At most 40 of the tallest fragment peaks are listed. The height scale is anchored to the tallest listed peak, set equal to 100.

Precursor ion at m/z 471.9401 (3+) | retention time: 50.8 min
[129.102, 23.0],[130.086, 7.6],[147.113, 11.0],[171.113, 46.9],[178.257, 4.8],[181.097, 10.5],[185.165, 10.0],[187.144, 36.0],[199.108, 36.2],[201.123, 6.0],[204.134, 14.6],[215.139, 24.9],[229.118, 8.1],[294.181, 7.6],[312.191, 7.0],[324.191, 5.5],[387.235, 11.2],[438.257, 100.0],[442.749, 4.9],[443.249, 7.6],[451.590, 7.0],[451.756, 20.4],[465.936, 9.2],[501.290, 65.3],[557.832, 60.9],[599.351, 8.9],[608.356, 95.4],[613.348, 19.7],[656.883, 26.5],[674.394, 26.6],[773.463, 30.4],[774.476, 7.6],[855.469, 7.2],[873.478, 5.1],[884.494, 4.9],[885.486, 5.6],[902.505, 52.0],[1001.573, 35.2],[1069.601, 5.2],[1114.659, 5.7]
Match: TPTLVEVSRNLGK, 0.99
Modified residues: none
Molecular formula: C61H108N18O20
Monoisotopic mass: 1412.7987 Da
Error: -0.2 ppm
Matched intensity: 92%
Protein match: Albumin (ALB, P02768)
Neutral mass: 1412.798 Da
Interpreted peaks: y12³⁺ = 438.257; y11²⁺ = 608.356; y9²⁺ = 501.290; y10²⁺ = 557.832; y8 = 902.505; a2 = 171.113; b2 = 199.108; int TL-CO = 187.144; y9 = 1001.573; y7 = 773.463; y6 = 674.394; y12²⁺ = 656.883; int TL = 215.139; y1-H2O = 129.102; y8²⁺ = 451.756; y2 = 204.134; y7²⁺ = 387.235; y1 = 147.113; b2-H2O = 181.097; p-H2O³⁺ = 465.936; y11-H2O²⁺ = 599.351; int VE = 229.118; y1-NH3 = 130.086; int TLVE = 443.249; int PTL-H2O = 294.181; int PTL = 312.191; int VE-CO = 201.123; y10 = 1114.659; y8-NH3 = 885.486; y8-H2O²⁺ = 442.749; y8-H2O = 884.494

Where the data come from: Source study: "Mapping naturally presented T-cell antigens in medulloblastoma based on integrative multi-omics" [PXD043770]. The specimen is from Homo sapiens. Sample details: material: brain tumor tissue; clinical group: medulloblastoma; extract: HLA class II immunoprecipitation (Tü39 and L243). Note that the peptides were measured with no protease digestion. MS/MS on Orbitrap Fusion Lumos, fragmentation by HCD.